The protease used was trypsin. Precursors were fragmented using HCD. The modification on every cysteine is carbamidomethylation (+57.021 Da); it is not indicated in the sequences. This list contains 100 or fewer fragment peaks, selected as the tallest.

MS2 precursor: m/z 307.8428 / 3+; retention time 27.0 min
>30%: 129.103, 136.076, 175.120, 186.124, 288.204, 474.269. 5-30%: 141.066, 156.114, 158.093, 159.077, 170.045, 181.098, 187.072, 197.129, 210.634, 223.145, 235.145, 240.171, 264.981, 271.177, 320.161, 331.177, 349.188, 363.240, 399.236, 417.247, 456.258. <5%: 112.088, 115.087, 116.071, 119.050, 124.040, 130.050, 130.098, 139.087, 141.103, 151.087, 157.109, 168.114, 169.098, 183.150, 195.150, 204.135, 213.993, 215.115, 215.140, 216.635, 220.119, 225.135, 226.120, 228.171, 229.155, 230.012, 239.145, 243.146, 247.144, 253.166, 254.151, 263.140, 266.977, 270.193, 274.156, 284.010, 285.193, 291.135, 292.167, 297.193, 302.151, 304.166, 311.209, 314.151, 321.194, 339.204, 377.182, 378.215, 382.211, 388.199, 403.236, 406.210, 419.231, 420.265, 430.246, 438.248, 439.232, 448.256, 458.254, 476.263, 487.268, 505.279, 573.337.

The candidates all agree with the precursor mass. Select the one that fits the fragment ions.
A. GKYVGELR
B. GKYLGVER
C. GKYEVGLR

It's A: GKYVGELR. Matches (b and y ions) = 9 for A, 6 for B and 5 for C.

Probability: 99%
Marked peaks: y1 (175.120) | y2 (288.204) | y3 (417.247) | y4 (474.269) | y5 (573.337) | b2 (186.124) | b3 (349.188) | b4 (448.256) | b5 (505.279) | y1-H2O (157.109) | y1-NH3 (158.093) | y2-H2O (270.193) | y2-NH3 (271.177) | y3-H2O (399.236) | y4-H2O (456.258) | b2-H2O (168.114) | b2-NH3 (169.098) | b3-H2O (331.177) | b4-H2O (430.246) | b5-H2O (487.268) | a3 (321.194) | a4 (420.265) | int GE-CO (159.077) | int GE (187.072) | int YV-CO (235.145) | int YV (263.140) | int KY (292.167) | int YVG (320.161) | Imm-R-NH3 (112.088) | Imm-Y (136.076)